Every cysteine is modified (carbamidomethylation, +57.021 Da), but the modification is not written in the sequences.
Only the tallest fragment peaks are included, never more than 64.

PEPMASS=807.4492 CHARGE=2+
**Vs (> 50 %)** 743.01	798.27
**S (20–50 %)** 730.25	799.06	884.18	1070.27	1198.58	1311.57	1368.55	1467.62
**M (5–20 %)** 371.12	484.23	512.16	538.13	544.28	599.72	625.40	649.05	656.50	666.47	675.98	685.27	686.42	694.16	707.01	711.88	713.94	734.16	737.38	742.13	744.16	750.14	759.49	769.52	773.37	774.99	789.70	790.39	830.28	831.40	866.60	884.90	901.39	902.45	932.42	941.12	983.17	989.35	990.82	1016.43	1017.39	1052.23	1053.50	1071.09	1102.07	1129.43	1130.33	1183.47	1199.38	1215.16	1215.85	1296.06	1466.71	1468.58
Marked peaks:
* 544.28 = y5
* 730.25 = y7
* 932.42 = y9
* 989.35 = y10
* 686.42 = y13^2
* 743.01 = y14^2
* 512.16 = b4
* 625.40 = b5
* 769.52 = b7
* 884.18 = b8
* 1070.27 = b10
* 1311.57 = b12
* 1368.55 = b13
* 1467.62 = b14
* 1466.71 = y14-18
* 1053.50 = b10-17
* 371.12 = a3
* 484.23 = a4
* 1198.58 = b11 or y12-17
* 798.27 = p-18^2
* 1071.09 = b10 M+1
* 1468.58 = b14 M+1
Sequences that fit:
#1 ELRIIGSDGEQLGVK (confidence 0.99)
PTMs: none
Monoisotopic mass: 1612.8784 Da
Bonds covered: 11 of 14
Precursor neutral mass: 1612.884 Da
Order taken from the database: R3-I4, G9-E10, Q11-L12

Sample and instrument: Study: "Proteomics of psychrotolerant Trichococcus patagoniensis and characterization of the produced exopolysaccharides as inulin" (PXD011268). The sample comes from Trichococcus patagoniensis. The sample: strain: DSM 18806T; material: cells; treatment: growth at 0 °C; extract: French press lysate, in-gel tryptic digest; fraction: gel slice d. Digestion of the proteins employed trypsin. Spectra were recorded on LTQ Orbitrap using CID fragmentation. MS2 resolution: low (0.5 m/z tolerance).